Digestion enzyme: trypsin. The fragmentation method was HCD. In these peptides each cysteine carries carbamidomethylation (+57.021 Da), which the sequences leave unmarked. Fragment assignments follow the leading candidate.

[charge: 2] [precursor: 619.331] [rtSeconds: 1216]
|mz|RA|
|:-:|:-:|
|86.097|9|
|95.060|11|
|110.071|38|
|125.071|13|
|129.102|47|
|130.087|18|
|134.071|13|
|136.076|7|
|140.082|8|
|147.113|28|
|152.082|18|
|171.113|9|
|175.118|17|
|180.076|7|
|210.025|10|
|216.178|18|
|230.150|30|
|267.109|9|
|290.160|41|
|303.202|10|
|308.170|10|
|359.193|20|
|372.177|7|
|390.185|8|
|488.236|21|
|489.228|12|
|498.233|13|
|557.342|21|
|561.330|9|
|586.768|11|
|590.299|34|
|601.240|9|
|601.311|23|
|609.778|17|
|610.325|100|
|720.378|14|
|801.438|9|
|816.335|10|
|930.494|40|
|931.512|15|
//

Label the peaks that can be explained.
{"147.113": "y1 +K", "303.202": "y3 +GV", "801.438": "y8", "930.494": "y9 +E", "180.076": "b1 +(ac)-H", "308.170": "b2 +K", "129.102": "y1-H2O", "130.087": "y1-NH3", "290.160": "b2-H2O", "152.082": "a1", "610.325": "p-H2O^2", "110.071": "imm. H"}

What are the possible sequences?
(ac)-HKEVEAAQGVK
Conf.: probable
Could also be: none

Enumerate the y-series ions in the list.
y1, y3, y8 and y9.

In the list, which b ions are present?
b1 and b2.